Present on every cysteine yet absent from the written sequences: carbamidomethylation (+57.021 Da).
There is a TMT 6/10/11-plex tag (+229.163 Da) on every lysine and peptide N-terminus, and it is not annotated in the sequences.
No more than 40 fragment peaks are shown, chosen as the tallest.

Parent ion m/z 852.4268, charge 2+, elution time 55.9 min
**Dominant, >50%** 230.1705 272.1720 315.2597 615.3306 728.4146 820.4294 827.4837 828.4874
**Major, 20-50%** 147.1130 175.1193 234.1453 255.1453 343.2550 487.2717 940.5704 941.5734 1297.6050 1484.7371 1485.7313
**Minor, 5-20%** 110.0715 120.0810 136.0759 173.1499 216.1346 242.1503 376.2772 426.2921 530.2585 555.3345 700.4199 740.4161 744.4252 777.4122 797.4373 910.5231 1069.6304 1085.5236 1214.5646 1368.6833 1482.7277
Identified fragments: 175.1193 is y1 +R, 272.1720 is y2 +P, 530.2585 is y4 +EE, 1085.5236 is y10, 1214.5646 is y11 +E, 343.2550 is b1 +I, 255.1453 is y2-NH3, 1297.6050 is y12-CH4SO, 426.2921 is b2-CH4SO, 555.3345 is b3-CH4SO, 740.4161 is b5-CH4SO, 797.4373 is b6-CH4SO, 910.5231 is b7-CH4SO, 1368.6833 is b11-CH4SO, 315.2597 is a1, 820.4294 is p-CH4SO^2, 242.1503 is internal GLA, 230.1705 is tag ion
Likeliest peptide: IM[+15.9949]EANGLAEEEPR (prob. 99%)
Mods: oxidation on M2
Formula: C68[13C]4H119N18[15N]O26S
Monoisotopic mass: 1702.8399 Da
Backbone bonds with an ion: 6 of 12
Observed mass: 1702.839 Da

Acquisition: Organism: Drosophila melanogaster. Sample details: extract: iPOND streptavidin pull-down of EdU-labelled nascent chromatin; multiplexed conditions: EdU pulse and thymidine chase replicates. Digestion enzyme: trypsin. The experiment used HCD for fragmentation.